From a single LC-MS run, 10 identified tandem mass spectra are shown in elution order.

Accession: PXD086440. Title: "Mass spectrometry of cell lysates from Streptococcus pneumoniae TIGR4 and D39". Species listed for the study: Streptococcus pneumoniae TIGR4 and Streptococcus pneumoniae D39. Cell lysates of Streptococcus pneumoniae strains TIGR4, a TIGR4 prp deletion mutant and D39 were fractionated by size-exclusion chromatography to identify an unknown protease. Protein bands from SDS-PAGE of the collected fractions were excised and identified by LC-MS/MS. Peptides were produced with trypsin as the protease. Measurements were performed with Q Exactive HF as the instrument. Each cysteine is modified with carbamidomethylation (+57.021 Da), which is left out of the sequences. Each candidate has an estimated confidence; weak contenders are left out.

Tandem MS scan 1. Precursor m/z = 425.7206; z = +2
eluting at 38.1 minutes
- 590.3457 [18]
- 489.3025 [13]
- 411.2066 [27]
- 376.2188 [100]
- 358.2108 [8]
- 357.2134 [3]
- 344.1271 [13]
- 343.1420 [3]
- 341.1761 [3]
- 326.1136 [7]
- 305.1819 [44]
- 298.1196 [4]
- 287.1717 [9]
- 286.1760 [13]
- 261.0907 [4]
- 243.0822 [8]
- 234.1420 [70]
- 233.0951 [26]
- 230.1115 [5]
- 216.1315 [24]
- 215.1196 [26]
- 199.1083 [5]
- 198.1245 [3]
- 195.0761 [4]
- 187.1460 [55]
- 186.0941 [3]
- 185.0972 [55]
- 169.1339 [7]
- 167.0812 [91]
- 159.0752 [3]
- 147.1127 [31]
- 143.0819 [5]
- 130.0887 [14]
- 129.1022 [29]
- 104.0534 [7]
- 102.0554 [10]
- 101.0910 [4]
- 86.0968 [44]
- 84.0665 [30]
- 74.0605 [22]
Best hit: EMTIAASK
Probability correct: 99%
Alternatives: none in contention
Chemical formula: C35H63N9O13S; Share of listed intensity explained: 62%; Bond coverage: 6 of 7; Protein: DNA-binding protein HU (hup, A0A0H2ZMW4); Species: Streptococcus pneumoniae; Precursor neutral mass: 849.427 Da
Fragment matches: imm. T = 74.0605, imm. L/I = 86.0968, a1 = 102.0554, imm. M = 104.0534, y1-18 = 129.1022, y1-17 = 130.0887, internal-AA = 143.0819, y1 = 147.1127, internal-AS = 159.0752, y2-18 = 216.1315, internal-AAS = 230.1115, a2 = 233.0951, y2 = 234.1420, b2-18 = 243.0822, b2 = 261.0907, internal-TIA = 286.1760, y3-18 = 287.1717, y3 = 305.1819, b3-18 = 344.1271, internal-TIAA = 357.2134, y4-18 = 358.2108, y4 = 376.2188, y5 = 489.3025, y6 = 590.3457

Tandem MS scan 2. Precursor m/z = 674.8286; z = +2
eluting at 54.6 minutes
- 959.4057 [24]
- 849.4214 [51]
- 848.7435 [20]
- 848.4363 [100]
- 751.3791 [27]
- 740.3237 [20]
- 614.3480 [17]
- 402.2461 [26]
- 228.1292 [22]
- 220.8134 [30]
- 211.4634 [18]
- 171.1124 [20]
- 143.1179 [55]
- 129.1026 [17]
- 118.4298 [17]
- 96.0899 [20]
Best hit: GLSDQPSFDQVR
Probability correct: 90%
Alternatives: none in contention
Chemical formula: C57H89N17O21; Share of listed intensity explained: 47%; Bond coverage: 4 of 11; Protein: ATP synthase gamma chain (atpG, Q04HT8); Species: Streptococcus pneumoniae; Precursor neutral mass: 1347.643 Da
Fragment matches: a2 = 143.1179, b2 = 171.1124, y3 = 402.2461, y6 = 751.3791, y7 = 848.4363

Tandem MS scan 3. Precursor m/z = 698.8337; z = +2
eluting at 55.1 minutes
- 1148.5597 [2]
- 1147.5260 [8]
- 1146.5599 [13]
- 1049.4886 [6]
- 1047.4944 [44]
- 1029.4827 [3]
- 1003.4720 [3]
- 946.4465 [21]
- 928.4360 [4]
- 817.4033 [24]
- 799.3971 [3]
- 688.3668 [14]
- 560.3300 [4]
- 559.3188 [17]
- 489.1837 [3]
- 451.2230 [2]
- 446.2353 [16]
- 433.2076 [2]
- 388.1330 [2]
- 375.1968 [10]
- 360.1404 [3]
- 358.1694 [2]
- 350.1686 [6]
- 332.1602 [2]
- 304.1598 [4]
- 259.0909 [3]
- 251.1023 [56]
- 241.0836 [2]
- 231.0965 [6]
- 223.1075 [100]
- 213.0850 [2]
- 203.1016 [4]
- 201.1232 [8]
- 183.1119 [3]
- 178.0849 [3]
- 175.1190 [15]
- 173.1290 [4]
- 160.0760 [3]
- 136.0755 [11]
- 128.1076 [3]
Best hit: SYVTEEELAAER
Probability correct: 99%
Alternatives: none in contention
Chemical formula: C59H93N15O24; Share of listed intensity explained: 93%; Bond coverage: 10 of 11; Protein: Glutamate--tRNA ligase (gltX, Q04IA3); Species: Streptococcus pneumoniae; Precursor neutral mass: 1395.653 Da
Fragment matches: imm. Y = 136.0755, internal-VT-28 = 173.1290, y1 = 175.1190, internal-VT-18 = 183.1119, internal-VT = 201.1232, internal-TE-28 = 203.1016, internal-TE-18 = 213.0850, a2 = 223.1075, internal-TE = 231.0965, internal-EE-18 = 241.0836, b2 = 251.1023, internal-EE = 259.0909, y2 = 304.1598, b3-18 = 332.1602, b3 = 350.1686, y3-17 = 358.1694, internal-TEE = 360.1404, y3 = 375.1968, internal-EEE = 388.1330, b4-18 = 433.2076, y4 = 446.2353, b4 = 451.2230, internal-TEEE = 489.1837, y5 = 559.3188, y6 = 688.3668, y7-18 = 799.3971, y7 = 817.4033, y8-18 = 928.4360, y8 = 946.4465, y9-18 = 1029.4827, y9 = 1047.4944, y10 = 1146.5599

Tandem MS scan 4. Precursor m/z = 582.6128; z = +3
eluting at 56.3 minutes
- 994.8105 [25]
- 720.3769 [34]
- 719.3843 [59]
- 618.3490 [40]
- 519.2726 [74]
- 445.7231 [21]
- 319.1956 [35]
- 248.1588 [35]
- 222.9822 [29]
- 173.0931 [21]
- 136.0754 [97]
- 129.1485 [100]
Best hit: AKEDGFDTYTVAEATK
Probability correct: 90%
Alternatives: none in contention
Chemical formula: C76H116N18O29; Share of listed intensity explained: 59%; Bond coverage: 5 of 15; Protein: Ketol-acid reductoisomerase (NADP(+)) (ilvC, Q04M32); Species: Streptococcus pneumoniae; Precursor neutral mass: 1744.817 Da
Fragment matches: imm. Y = 136.0754, y2 = 248.1588, y3 = 319.1956, y5 = 519.2726, y6 = 618.3490, y7 = 719.3843

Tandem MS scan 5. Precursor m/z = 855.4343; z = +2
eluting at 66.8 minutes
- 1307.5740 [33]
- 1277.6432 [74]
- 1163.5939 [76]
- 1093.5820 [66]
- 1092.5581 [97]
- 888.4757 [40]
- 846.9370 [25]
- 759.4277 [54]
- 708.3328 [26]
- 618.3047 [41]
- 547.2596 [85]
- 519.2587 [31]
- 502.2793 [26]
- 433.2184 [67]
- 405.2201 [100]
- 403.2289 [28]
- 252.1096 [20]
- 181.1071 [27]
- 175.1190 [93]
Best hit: [Gln->pyro-Glu]-QIAHNAGFEGSIVIDR
Probability correct: 90%
Alternatives: none in contention
Chemical formula: C75H116N22O24; Share of listed intensity explained: 77%; Bond coverage: 7 of 15; Protein: Chaperonin GroEL (groEL, Q04IQ3); Species: Streptococcus pneumoniae; Precursor neutral mass: 1708.854 Da
Fragment matches: y1 = 175.1190, internal-HN = 252.1096, y3 = 403.2289, a4 = 405.2201, b4 = 433.2184, b5 = 547.2596, b6 = 618.3047, y7 = 759.4277, y8 = 888.4757, y10 = 1092.5581, y11 = 1163.5939, y12 = 1277.6432

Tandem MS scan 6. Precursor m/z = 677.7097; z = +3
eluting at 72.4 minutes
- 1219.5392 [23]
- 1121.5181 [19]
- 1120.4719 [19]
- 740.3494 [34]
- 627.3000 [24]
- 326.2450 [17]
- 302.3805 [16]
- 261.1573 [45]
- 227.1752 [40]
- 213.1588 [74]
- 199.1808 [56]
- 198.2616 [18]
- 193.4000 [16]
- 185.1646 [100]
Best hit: VIIILPEHGNVEDELVNK
Probability correct: 90%
Alternatives: none in contention
Chemical formula: C91H151N23O29; Share of listed intensity explained: 78%; Bond coverage: 5 of 17; Protein: Cps2I (cps2I, Q9ZII0); Species: Streptococcus pneumoniae; Precursor neutral mass: 2030.107 Da
Fragment matches: a2 = 185.1646, internal-II-28 = 199.1808, b2 = 213.1588, internal-II = 227.1752, y2 = 261.1573, b3 = 326.2450, y11^2+ = 627.3000, y13^2+ = 740.3494

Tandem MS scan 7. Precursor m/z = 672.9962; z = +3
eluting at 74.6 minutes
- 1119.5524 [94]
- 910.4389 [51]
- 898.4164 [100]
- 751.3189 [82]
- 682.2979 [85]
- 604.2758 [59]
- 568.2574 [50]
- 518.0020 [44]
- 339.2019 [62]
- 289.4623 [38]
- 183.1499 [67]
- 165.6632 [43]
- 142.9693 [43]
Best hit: KMATGDFFPLQVNYEEK
Probability correct: 90%
Alternatives: none in contention
Chemical formula: C92H137N21O28S; Share of listed intensity explained: 55%; Bond coverage: 4 of 16; Protein: Polyribonucleotide nucleotidyltransferase (pnp, Q04LT4); Species: Streptococcus pneumoniae; Precursor neutral mass: 2015.967 Da
Fragment matches: internal-PLQ = 339.2019, y4 = 568.2574, b6 = 604.2758, y5 = 682.2979, b8 = 898.4164, y9 = 1119.5524

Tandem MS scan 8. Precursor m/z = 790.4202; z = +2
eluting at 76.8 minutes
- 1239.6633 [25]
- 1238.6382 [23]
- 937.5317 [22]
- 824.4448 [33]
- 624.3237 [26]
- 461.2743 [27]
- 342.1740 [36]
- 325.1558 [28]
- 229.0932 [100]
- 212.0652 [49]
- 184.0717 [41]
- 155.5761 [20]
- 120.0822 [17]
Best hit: NNISDVLSIYSQVK
Probability correct: 90%
Alternatives: none in contention
Chemical formula: C69H114N18O24; Share of listed intensity explained: 77%; Bond coverage: 6 of 13; Protein: Probable tRNA sulfurtransferase (thiI, Q04L36); Species: Streptococcus pneumoniae; Precursor neutral mass: 1578.826 Da
Fragment matches: b2-17 = 212.0652, b2 = 229.0932, b3-17 = 325.1558, b3 = 342.1740, y4 = 461.2743, y5 = 624.3237, y7 = 824.4448, y8 = 937.5317, y11 = 1238.6382

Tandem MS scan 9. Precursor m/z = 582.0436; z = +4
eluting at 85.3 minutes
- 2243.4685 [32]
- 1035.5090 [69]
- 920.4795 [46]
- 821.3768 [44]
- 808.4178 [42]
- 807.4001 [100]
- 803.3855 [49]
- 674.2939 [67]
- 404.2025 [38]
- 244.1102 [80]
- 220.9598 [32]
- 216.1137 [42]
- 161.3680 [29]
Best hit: KGTGAGSDFLGWLDLPEKYDR
Probability correct: 90%
Alternatives: none in contention
Chemical formula: C105H157N27O33; Share of listed intensity explained: 44%; Bond coverage: 4 of 20; Protein: Glucose-6-phosphate isomerase (pgi, Q04IA2); Species: Streptococcus pneumoniae; Precursor neutral mass: 2324.145 Da
Fragment matches: y6^2+ = 404.2025, y6 = 807.4001, b9 = 821.3768, y7 = 920.4795, y8 = 1035.5090

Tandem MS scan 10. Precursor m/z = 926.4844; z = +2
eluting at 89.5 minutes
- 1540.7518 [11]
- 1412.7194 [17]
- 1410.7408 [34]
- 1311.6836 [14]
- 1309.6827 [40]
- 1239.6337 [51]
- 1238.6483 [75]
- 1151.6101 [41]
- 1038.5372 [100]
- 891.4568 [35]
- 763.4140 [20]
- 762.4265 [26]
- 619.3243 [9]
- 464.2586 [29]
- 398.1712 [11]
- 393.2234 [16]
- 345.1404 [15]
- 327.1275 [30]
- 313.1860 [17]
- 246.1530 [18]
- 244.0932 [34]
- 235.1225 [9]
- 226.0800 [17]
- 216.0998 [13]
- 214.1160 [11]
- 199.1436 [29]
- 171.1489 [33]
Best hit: VVNETASLFENALAFAR
Probability correct: 99%
Alternatives: none in contention
Chemical formula: C83H130N22O26; Share of listed intensity explained: 80%; Bond coverage: 12 of 16; Protein: Endopeptidase O (pepO, A0A0H2ZQ35); Species: Streptococcus pneumoniae; Precursor neutral mass: 1850.954 Da
Fragment matches: a2 = 171.1489, b2 = 199.1436, internal-VN = 214.1160, internal-NE-18 = 226.0800, internal-NE = 244.0932, y2 = 246.1530, b3 = 313.1860, internal-NET-18 = 327.1275, internal-NET = 345.1404, y3 = 393.2234, y4 = 464.2586, y7 = 762.4265, y8 = 891.4568, y9 = 1038.5372, y10 = 1151.6101, y11 = 1238.6483, y12 = 1309.6827, y13 = 1410.7408